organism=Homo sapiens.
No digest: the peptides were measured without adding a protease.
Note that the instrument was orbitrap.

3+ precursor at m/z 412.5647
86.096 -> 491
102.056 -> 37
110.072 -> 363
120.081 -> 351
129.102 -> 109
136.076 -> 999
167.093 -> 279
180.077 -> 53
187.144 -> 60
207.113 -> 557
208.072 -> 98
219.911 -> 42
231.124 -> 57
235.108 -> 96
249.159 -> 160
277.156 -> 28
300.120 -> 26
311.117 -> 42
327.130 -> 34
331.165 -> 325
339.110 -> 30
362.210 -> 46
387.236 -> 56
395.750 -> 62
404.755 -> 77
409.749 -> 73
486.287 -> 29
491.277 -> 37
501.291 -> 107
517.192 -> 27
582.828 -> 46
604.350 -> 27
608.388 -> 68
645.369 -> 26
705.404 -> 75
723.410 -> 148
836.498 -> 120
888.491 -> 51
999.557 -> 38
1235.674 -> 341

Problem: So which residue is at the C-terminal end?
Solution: Phenylalanine, written F.

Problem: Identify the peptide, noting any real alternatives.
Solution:
1. AYLDKKHTIF - 0.99

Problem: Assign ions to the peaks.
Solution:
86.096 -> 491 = immonium L/I
102.056 -> 37 = ?
110.072 -> 363 = immonium H
120.081 -> 351 = immonium F
129.102 -> 109 = ?
136.076 -> 999 = immonium Y
167.093 -> 279 = ?
180.077 -> 53 = ?
187.144 -> 60 = ?
207.113 -> 557 = a2
208.072 -> 98 = ?
219.911 -> 42 = ?
231.124 -> 57 = ?
235.108 -> 96 = b2
249.159 -> 160 = int YL-CO
277.156 -> 28 = int YL
300.120 -> 26 = ?
311.117 -> 42 = ?
327.130 -> 34 = ?
331.165 -> 325 = ?
339.110 -> 30 = ?
362.210 -> 46 = y3-H2O
387.236 -> 56 = y6++
395.750 -> 62 = ?
404.755 -> 77 = ?
409.749 -> 73 = ?
486.287 -> 29 = ?
491.277 -> 37 = ?
501.291 -> 107 = y8++
517.192 -> 27 = ?
582.828 -> 46 = y9++
604.350 -> 27 = ?
608.388 -> 68 = ?
645.369 -> 26 = y5
705.404 -> 75 = ?
723.410 -> 148 = ?
836.498 -> 120 = ?
888.491 -> 51 = y7
999.557 -> 38 = ?
1235.674 -> 341 = p

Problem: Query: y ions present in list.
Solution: y5, y6, y7, y8 and y9.

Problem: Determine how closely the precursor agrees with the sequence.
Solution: Expected m/z 412.5643; deviation +1.0 ppm.

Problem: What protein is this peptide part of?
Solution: RING-type E3 ubiquitin-protein ligase PPIL2 (PPIL2, Q13356), residues 388 to 397.